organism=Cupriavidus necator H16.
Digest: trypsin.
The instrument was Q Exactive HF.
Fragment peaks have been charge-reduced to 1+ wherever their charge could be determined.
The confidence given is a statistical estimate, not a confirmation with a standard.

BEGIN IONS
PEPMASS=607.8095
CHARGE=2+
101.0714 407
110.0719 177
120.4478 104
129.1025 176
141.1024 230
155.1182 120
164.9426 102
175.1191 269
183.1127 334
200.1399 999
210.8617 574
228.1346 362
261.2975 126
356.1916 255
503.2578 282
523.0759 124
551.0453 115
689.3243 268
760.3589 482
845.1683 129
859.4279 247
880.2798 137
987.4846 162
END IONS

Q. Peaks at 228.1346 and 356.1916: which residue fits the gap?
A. The match is glutamine (Q): gap 128.0570, residue mass 128.0586.

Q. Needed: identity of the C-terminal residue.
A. Residue: arginine (R).

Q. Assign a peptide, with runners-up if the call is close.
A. NIQVAADQAER (near certain, 99%)

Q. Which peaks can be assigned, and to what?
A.
200.14 a_2
760.36 y_7
101.07 Q immonium
228.13 b_2
503.26 y_4
175.12 y_1
689.32 y_6
356.19 b_3
859.43 y_8
987.48 y_9

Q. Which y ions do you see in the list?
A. y1, y4, y6, y7, y8 and y9.

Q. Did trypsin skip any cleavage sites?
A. It has none.